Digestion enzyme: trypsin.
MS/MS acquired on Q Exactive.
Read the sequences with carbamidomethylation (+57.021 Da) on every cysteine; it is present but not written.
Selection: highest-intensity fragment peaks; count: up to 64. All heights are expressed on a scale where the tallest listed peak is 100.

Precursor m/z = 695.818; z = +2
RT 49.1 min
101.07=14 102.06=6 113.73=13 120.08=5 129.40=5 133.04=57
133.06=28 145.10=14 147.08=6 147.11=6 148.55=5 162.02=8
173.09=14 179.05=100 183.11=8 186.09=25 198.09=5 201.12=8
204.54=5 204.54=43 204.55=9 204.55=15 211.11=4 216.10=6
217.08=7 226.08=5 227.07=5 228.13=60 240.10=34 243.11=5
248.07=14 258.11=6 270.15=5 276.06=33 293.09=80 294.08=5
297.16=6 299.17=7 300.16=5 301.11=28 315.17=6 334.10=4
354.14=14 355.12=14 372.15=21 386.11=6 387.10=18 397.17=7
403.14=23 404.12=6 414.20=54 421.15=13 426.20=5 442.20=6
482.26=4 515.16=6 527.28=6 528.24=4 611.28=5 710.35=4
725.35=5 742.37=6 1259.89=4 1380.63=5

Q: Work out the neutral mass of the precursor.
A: Neutral mass: 1389.621 Da; formula: (m/z − 1.00728) × 2.

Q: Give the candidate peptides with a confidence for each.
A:
1. INADINTVEQNC 0.99

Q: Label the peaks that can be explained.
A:
ion	m/z
Q immonium	101.07
E immonium	102.06
C(cam) immonium	133.04
y1	179.05
b2-NH3	211.11
b2	228.13
y2-NH3	276.06
y2	293.09
internal-NTV-H2O	297.16
b3	299.17
internal-ADI	300.16
internal-NAD	301.11
internal-NTV	315.17
internal-EQN-H2O	354.14
internal-EQN	372.15
b4-NH3	397.17
y3-H2O	403.14
y3-NH3	404.12
b4	414.20
y3	421.15
b5	527.28
b7-NH3	725.35
b7	742.37

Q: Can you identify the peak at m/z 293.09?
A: m/z 293.09: y2, the last 2 residues (NC), charge 1+.